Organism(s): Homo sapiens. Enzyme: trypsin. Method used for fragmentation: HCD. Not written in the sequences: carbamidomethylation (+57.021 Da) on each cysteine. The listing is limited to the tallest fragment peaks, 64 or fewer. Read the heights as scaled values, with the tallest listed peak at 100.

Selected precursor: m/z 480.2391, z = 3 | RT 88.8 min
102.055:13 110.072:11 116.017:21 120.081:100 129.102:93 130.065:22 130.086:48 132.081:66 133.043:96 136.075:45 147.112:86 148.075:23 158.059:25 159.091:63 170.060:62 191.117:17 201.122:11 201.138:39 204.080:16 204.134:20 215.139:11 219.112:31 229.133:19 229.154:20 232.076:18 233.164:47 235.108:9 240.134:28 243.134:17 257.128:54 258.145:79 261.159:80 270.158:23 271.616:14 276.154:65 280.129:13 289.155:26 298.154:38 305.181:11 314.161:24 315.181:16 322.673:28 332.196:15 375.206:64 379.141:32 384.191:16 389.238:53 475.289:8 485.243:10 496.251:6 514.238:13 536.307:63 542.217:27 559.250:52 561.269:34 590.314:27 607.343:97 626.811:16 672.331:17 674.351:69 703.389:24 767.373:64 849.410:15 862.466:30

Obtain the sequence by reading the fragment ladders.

The precursor, m/z 480.2391 with charge state 3+, has neutral mass 1437.695 Da.

y ions in order from the C-terminus, measured from water plus a proton (19.018):
y1 147.112: +128.094 = K
y2 276.154: +129.042 = E
y3 389.238: +113.084 = L/I
y4 536.307: +147.069 = F
y5 607.343: +71.036 = A
y6 767.373: +160.030 = C(+57.02)
Taking the last y ion from MH+ leaves 671.33 = unidentified residues

Start at 1.007 (a proton) and follow the b series from the N-terminus:
b2 315.181: +314.174 = a gap that may be K + W (this step gives no order)
b4 559.250: +244.069 = a gap that may be D + E, or M(+15.99) + P (this step gives no order)
b5 672.331: +113.081 = L/I

The steps fix [314.174][244.069]LCAFLEK, where a mass stands for residues that they leave open. L stands for leucine or isoleucine, which have the same mass.

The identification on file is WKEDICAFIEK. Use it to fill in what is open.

314.174: WK, 314.174 by calculation
244.069: ED, 244.070 by calculation
Total: 1437.696 Da calculated, 1437.695 Da from the precursor.

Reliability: confident
Peaks accounted for: 120.081: imm(F), 607.343: y5, 133.043: imm(C(cam)), 129.102: y1-H2O, 147.112: y1, 261.159: FI internal, 258.145: y2-H2O, 276.154: y2, 767.373: y6, 159.091: imm(W), 536.307: y4, 389.238: y3, 559.250: b4, 130.086: y1-NH3, 233.164: FI-CO internal, 298.154: b2-NH3, 379.141: CAF internal, 219.112: AF internal, 590.314: y5-NH3, 130.065: y2-NH3++, 232.076: CA internal, 191.117: AF-CO internal, 243.134: IE internal, 672.331: b5, 626.811: y10++, 384.191: y6++, 315.181: b2, 204.080: CA-CO internal, 332.196: AFI internal, 271.616: b4-NH3++, 280.129: b4++, 102.055: imm(E), 215.139: IE-CO internal